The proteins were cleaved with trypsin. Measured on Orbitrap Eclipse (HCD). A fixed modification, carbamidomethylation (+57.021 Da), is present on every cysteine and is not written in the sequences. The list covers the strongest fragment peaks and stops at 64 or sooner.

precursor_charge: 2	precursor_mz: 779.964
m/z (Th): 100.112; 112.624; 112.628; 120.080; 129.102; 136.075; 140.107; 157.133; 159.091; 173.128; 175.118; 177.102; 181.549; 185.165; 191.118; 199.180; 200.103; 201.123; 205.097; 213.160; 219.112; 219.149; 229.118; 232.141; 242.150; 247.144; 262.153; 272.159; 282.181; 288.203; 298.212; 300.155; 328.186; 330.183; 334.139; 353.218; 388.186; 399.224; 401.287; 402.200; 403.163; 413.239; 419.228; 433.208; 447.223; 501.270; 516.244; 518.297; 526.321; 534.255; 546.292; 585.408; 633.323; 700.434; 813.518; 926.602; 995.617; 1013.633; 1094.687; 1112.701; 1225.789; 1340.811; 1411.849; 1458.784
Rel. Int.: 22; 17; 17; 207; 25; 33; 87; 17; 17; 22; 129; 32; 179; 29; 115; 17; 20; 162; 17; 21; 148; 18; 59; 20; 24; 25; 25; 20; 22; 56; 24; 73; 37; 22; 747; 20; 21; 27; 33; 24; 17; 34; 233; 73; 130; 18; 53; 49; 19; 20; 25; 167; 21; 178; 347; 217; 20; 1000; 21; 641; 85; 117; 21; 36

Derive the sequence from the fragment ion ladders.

A neutral mass of 1557.913 Da follows from the precursor at m/z 779.964 with charge 2+.

The y series goes from the C-terminus, and its starting value is water plus a proton (19.018):
y1 175.118: +156.100 = R
y2 288.203: +113.085 = L/I
y3 401.287: +113.084 = L/I
y ion 585.408: +184.121 = possibly A + L/I
y ion 700.434: +115.026 = D
y ion 813.518: +113.084 = L/I
y ion 926.602: +113.084 = L/I
y ion 1013.633: +87.031 = S
y ion 1112.701: +99.068 = V
y ion 1225.789: +113.088 = L/I
y ion 1340.811: +115.022 = D
y ion 1411.849: +71.038 = A
How far from the last y ion to MH+? 147.07 = F

The b ions, taken from the N-terminus, build up from a proton (1.007):
b2 219.112: +218.105 = possibly A + F
b3 334.139: +115.027 = D
b4 447.223: +113.084 = L/I
b5 546.292: +99.069 = V
b6 633.323: +87.031 = S

Together the steps give FADLVSLLD[gap 184.121]LLR, with each open stretch written as its mass. Leu and Ile weigh the same, so both are written L.

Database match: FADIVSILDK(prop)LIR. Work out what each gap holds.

184.121: K(prop), 184.121 by calculation
The whole peptide comes to 1557.913 Da, against 1557.913 measured.

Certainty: 90%
Identified fragments:
120.080  immonium F
173.128  int(SI-CO)
175.118  y1
185.165  int(IV-CO)
191.118  a2
201.123  int(SI)
213.160  int(IV)
219.112  b2
229.118  int(DI)
272.159  int(DK(prop)-CO)
288.203  y2
298.212  int(K(prop)L)
300.155  int(DK(prop))
328.186  int(DIV)
334.139  b3
399.224  int(ADIV)
401.287  y3
413.239  int(LDK(prop))
419.228  a4
447.223  b4
518.297  a5
526.321  int(ILDK(prop))
546.292  b5
585.408  y4
633.323  b6
700.434  y5
813.518  y6
926.602  y7
995.617  y8-H2O
1013.633  y8
1094.687  y9-H2O
1112.701  y9
1225.789  y10
1340.811  y11
1411.849  y12